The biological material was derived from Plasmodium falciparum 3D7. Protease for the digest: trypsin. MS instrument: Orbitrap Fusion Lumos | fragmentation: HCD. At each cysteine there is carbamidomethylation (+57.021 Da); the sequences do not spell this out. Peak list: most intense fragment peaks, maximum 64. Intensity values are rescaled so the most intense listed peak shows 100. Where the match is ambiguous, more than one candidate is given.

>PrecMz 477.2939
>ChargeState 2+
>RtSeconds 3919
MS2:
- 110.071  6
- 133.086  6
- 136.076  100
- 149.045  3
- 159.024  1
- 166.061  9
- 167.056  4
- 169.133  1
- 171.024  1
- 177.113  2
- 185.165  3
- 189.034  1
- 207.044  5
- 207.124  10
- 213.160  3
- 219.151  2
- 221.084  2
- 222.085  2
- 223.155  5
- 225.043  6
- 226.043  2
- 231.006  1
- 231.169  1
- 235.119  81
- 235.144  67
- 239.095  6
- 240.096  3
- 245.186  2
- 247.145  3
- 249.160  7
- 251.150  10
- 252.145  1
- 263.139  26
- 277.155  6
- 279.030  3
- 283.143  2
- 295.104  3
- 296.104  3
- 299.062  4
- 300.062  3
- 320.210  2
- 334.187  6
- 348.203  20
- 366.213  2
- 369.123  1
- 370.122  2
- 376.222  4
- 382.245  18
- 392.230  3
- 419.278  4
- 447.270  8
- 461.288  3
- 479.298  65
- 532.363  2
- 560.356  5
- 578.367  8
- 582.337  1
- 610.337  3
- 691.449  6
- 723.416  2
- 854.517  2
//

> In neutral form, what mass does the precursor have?
952.573 Da. Working: subtract the proton mass 1.00728 from the m/z, then multiply by 2.

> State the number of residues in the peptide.
8 residues in total.

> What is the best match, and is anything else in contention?
VYLVPHIL - very strong, 99%

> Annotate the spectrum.
136.076 = immonium Y, 235.119 = internal-PH, 235.144 = a2, 479.298 = y4, 263.139 = b2, 348.203 = internal-PHI, 382.245 = y3, 207.124 = internal-PH-CO, 251.150 = internal-HI, 447.270 = internal-LVPH, 578.367 = y5, 249.160 = internal-YL-CO, 691.449 = y6, 277.155 = internal-YL, 110.071 = immonium H, 334.187 = internal-VPH, 223.155 = internal-HI-CO, 376.222 = b3, 461.288 = y4-H2O, 185.165 = internal-LV-CO, 213.160 = internal-LV, 854.517 = y7, 245.186 = y2

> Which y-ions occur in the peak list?
y2, y3, y4, y5, y6 and y7.